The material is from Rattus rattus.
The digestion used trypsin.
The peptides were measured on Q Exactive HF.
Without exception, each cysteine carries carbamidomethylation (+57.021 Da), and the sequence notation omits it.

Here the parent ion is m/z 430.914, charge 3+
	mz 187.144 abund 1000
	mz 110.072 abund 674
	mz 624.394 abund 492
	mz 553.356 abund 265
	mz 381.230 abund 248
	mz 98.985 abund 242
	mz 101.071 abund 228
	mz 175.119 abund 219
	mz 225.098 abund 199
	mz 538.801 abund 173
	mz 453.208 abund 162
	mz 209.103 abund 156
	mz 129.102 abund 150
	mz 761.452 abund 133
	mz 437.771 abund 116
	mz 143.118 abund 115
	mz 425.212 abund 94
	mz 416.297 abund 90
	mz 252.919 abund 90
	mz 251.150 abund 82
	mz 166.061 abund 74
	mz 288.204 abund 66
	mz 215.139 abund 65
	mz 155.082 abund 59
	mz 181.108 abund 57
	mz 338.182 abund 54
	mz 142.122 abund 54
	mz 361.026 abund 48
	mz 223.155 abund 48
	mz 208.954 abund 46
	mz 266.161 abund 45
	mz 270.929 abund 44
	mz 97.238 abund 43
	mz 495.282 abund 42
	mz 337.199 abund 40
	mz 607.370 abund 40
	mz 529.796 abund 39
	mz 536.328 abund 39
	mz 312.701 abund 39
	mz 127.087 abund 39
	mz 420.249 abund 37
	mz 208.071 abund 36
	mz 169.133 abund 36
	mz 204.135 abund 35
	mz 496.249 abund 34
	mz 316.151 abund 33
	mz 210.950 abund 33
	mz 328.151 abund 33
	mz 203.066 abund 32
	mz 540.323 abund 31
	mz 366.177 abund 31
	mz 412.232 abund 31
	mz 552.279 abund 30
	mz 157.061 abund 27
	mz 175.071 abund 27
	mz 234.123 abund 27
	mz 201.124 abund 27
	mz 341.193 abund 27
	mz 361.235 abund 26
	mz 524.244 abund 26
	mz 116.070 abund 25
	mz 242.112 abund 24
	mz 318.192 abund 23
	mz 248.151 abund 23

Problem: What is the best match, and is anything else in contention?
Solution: TLSDLHAHKLR
Match confidence: 0.99
Alternative assignments: -

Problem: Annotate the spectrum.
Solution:
mz,ion
110.07,imm(H)
175.07,internal-SD-CO
175.12,y1
181.11,internal-HA-CO
187.14,a2
201.12,internal-LS
203.07,internal-SD
209.10,internal-HA
215.14,b2
223.16,internal-LH-CO
251.15,internal-LH
266.16,internal-HK
288.20,y2
312.70,y5^2
316.15,internal-LSD
337.20,internal-AHK
366.18,internal-DLH
381.23,y6^2
416.30,y3
437.77,y7^2
453.21,internal-SDLH
495.28,y8^2
529.80,y9-H2O^2
536.33,y4-NH3
538.80,y9^2
553.36,y4
607.37,y5-NH3
624.39,y5
761.45,y6

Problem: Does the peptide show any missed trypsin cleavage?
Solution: Number missed: 1, directly after K9.

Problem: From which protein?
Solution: Hemoglobin subunit alpha-1/2 (Hba1, P01946, Rattus norvegicus), residues 83 to 93; it is shared, with other genes numbering 4.

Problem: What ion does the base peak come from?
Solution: mz=187.144; ion=a2; description=the first 2 residues (TL), charge 1+, minus CO

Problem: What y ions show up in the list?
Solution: y1, y2, y3, y4, y5, y6, y7, y8 and y9.